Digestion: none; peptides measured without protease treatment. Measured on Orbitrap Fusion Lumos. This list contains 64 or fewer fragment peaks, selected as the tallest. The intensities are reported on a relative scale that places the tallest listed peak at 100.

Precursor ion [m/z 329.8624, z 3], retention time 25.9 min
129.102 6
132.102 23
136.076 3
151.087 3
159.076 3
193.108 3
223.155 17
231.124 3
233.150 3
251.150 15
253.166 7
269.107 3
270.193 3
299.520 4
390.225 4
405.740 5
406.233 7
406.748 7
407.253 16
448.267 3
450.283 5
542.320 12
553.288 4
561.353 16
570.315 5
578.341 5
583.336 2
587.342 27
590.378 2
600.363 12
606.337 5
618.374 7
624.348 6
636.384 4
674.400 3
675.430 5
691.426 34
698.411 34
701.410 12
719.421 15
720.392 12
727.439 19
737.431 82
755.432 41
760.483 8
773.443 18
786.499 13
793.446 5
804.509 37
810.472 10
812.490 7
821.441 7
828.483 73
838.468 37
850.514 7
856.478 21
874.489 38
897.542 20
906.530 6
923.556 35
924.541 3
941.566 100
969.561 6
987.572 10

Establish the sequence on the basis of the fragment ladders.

Precursor m/z 329.8624, charge 3+, neutral mass 986.565 Da.

y ions read from the C-terminal end; the starting point is water plus a proton (19.018):
y1 132.102: +113.084 = L/I
y2 233.150: +101.048 = T
y 737.431: +504.281 = a stretch of undetermined residues
y 850.514: +113.083 = L/I
What is left from the last y ion to MH+: 137.06 = H

Here is the b series, read from the N-terminus and starting from a proton (1.007):
b2 251.150: +250.143 = a gap that may be H + L/I (this step gives no order)
b3 407.253: +156.103 = R
b4 570.315: +163.062 = Y
b5 698.411: +128.096 = K
b6 755.432: +57.021 = G
b7 856.478: +101.046 = T
Mass difference, last b ion to MH+ minus H2O: 113.08 = L/I

Sequence matched: HLRYKGTL (theoretical mass 986.566 Da). These steps cannot tell L from I.

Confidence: very high, 99%
Marked peaks:
132.102: y1
233.150: y2
737.431: y6
850.514: y7
251.150: b2
407.253: b3
570.315: b4
698.411: b5
755.432: b6
856.478: b7
719.421: y6-H2O
390.225: b3-NH3
553.288: b4-NH3
838.468: b7-H2O
223.155: a2
542.320: a4
727.439: a6
828.483: a7
987.572: precursor
448.267: RYK internal
561.353: LRYK internal
136.076: immonium Y